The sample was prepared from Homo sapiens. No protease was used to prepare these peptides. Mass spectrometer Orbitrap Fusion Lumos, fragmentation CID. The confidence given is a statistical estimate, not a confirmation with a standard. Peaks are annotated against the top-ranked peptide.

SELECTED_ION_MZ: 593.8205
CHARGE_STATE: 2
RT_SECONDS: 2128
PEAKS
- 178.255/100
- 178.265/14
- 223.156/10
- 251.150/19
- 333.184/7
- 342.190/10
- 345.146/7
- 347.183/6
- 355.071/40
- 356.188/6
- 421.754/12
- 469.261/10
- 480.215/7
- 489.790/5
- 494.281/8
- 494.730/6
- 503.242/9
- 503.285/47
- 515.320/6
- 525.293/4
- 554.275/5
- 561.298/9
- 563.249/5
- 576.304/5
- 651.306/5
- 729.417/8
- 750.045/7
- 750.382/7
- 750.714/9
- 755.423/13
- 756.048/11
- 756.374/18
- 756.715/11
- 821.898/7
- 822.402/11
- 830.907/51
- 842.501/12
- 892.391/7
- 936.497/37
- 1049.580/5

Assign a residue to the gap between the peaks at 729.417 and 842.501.
With a residue mass of 113.084, leucine or isoleucine (L/I) matches the gap of 113.084.

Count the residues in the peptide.
10 residues.

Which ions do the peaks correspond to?
* 345.15 = y2 +YY
* 936.50 = y8
* 1049.58 = y9 +I
* 525.29 = y9++
* 251.15 = b2 +HI
* 729.42 = b7
* 842.50 = b8 +L
* 421.75 = b8++
* 503.29 = b9++ +Y
* 494.28 = b9-H2O++
* 223.16 = a2

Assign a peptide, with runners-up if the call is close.
HIGKGVHLYY (prob. 99%)

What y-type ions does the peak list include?
y2, y8 and y9.